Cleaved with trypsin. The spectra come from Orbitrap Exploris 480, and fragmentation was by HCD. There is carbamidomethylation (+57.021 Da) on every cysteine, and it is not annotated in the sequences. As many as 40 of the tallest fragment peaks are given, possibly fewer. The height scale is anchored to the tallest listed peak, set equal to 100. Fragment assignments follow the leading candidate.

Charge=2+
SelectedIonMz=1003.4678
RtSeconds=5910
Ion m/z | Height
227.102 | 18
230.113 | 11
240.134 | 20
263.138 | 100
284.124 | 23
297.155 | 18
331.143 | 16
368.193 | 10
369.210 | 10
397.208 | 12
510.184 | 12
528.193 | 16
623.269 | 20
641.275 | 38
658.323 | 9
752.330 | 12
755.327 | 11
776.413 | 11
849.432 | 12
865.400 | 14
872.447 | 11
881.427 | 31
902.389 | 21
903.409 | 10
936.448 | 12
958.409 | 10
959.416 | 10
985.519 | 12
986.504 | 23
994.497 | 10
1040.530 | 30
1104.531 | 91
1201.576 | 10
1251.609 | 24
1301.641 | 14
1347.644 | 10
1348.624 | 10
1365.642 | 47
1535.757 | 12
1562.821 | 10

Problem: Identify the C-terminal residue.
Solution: It is lysine (K).

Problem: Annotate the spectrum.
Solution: 752.330 (y7), 865.400 (y8), 936.448 (y9), 1104.531 (y11), 1251.609 (y12), 1365.642 (y13), 1535.757 (y15), 881.427 (y17(2+)), 528.193 (b5), 641.275 (b6), 755.327 (b7), 902.389 (b8), 872.447 (y9-CH4SO), 1040.530 (y11-CH4SO), 1301.641 (y13-CH4SO), 1347.644 (y13-H2O), 1348.624 (y13-NH3), 849.432 (y17-CH4SO(2+)), 510.184 (b5-H2O), 623.269 (b6-H2O), 227.102 (internal-PE), 240.134 (internal-PAA), 284.124 (internal-PEG), 397.208 (internal-PEGI), 658.323 (internal-PEGINF)

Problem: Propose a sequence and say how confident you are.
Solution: EDPEGINFPAALEAM[Oxidation]GSNK, probability 90%

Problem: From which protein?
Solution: DUF5017 domain-containing protein (DWZ32_12155, A0AB37MBX6, Bacteroides intestinalis), residues 67 to 85 (not unique: other genes encoding it, 1).

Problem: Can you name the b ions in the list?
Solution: b5, b6, b7 and b8.

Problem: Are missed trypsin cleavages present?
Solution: Missed sites: 0.

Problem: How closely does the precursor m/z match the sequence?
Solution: We calculate m/z 1003.4622, so the error is +5.6 ppm.